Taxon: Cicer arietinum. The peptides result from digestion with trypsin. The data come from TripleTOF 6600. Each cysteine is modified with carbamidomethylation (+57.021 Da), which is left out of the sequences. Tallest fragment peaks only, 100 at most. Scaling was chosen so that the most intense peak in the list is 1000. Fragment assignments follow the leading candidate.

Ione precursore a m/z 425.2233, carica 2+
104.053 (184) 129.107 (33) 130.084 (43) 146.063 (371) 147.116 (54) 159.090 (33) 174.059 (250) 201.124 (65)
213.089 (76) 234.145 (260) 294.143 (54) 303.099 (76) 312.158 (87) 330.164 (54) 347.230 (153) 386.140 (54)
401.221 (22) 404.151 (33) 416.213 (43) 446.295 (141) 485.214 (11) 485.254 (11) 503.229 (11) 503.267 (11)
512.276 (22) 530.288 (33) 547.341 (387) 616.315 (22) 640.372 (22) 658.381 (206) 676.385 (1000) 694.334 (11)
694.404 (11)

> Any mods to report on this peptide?
Affirmative: acetylation on the N-terminus.

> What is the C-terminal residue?
K (lysine).

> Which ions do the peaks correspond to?
104.053 immonium M, 130.084 y1-NH3, 146.063 a1, 147.116 y1, 174.059 b1, 201.124 int TV, 234.145 y2, 303.099 b2, 312.158 int ETV-H2O, 330.164 int ETV, 347.230 y3, 386.140 b3-H2O, 404.151 b3, 416.213 precursor-H2O^2, 446.295 y4, 485.214 b4-H2O, 547.341 y5, 658.381 y6-H2O, 676.385 y6

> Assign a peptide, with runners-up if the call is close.
(+42.01)-METVLSK (0.99)

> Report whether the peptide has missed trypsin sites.
Missed sites: 0.

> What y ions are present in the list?
y1, y2, y3, y4, y5 and y6.

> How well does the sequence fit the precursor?
Theoretical m/z = 425.2230, thus error = +0.8 ppm.

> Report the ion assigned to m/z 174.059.
m/z 174.059 = b1; the first residue (M), charge 1+.